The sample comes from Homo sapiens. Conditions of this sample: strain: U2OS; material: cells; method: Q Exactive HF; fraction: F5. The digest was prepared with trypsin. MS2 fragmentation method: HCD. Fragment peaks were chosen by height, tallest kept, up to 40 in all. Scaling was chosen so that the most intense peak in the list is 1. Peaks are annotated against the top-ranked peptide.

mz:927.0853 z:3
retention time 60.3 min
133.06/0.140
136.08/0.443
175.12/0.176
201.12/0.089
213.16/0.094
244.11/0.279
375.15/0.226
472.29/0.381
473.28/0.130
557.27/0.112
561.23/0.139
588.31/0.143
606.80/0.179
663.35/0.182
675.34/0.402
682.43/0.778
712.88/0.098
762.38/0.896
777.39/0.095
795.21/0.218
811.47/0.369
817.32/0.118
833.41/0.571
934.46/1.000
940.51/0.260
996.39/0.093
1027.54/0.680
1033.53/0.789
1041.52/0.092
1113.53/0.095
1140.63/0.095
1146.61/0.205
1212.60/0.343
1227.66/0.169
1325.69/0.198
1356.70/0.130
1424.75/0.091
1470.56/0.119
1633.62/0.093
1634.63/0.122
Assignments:
175.12,y1
473.28,y4
588.31,y5
675.34,y6
762.38,y7
833.41,y8
934.46,y9
1033.53,y10
1146.61,y11
244.11,b2
375.15,b3
561.23,b4
996.39,b8
1470.56,b13
1633.62,b14
201.12,int. VT
213.16,int. IV
136.08,imm Y
1634.63,b14 isotope
Interpretation: GWMWGC(cam)AFSGDSQYIVTASSDNLAR
Posterior probability: 99%
PTMs: carbamidomethylation on C6 | Theoretical neutral mass: 2778.2166 Da | Precursor mass error: +6.3 ppm | Bonds covered: 14 of 24 | Protein match: Target of rapamycin complex subunit LST8 (MLST8, Q9BVC4) | Measured neutral mass: 2778.234 Da | Order not shown by the fragments: G1-W2, G5-F8, S9-Q13, N22-A24
Probable second peptide in the scan: TLNHFDLTNGVLVESLSEEPLPSLR, charge 3, m/z 927.49; its peaks: y4 472.29, y6 682.43, y7 811.47, y8 940.51, y9 1027.54, b10 1113.53, y10 1140.63, b11 1212.60, y11 1227.66, b12 1325.69, y12 1356.70, b13 1424.75